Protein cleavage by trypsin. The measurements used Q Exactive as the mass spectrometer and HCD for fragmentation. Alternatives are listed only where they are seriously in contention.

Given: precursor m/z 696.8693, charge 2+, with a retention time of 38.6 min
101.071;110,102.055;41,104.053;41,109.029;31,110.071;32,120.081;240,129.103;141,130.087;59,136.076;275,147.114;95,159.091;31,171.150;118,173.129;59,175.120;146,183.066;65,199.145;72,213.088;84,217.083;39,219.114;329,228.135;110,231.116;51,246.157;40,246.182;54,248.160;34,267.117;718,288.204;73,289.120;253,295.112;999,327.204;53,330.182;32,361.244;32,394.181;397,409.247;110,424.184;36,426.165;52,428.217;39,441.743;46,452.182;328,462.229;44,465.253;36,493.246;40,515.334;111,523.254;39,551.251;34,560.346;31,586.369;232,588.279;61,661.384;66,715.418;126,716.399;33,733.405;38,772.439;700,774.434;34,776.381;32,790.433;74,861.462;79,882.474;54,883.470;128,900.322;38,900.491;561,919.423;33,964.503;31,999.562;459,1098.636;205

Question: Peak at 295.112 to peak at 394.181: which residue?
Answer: The distance between the peaks is 99.069, which fits the residue mass of valine (V), 99.068.

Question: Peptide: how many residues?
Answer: 13 residues long.

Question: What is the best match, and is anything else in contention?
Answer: YMVVQGEAGAVIR
Certainty: 99%

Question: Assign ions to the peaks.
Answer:
* 175.12 = y1
* 288.20 = y2
* 515.33 = y5
* 586.37 = y6
* 715.42 = y7
* 772.44 = y8
* 900.49 = y9
* 999.56 = y10
* 1098.64 = y11
* 295.11 = b2
* 394.18 = b3
* 493.25 = b4
* 882.47 = y9-H2O
* 883.47 = y9-NH3
* 441.74 = y9-H2O^2+
* 267.12 = a2
* 465.25 = a4
* 171.15 = internal VV-CO
* 199.15 = internal VV
* 228.14 = internal VQ
* 231.12 = internal MV
* 327.20 = internal VVQ
* 101.07 = imm Q
* 102.06 = imm E
* 104.05 = imm M
* 136.08 = imm Y

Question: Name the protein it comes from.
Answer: Profilin-2 (PRF2, Q42418, Arabidopsis thaliana), residues 72 to 84.

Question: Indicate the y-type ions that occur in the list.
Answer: y1, y2, y5, y6, y7, y8, y9, y10 and y11.

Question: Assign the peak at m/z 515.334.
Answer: The signal at m/z 515.334 corresponds to y5, namely the last 5 residues (GAVIR), charge 1+.

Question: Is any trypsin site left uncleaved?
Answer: There are none.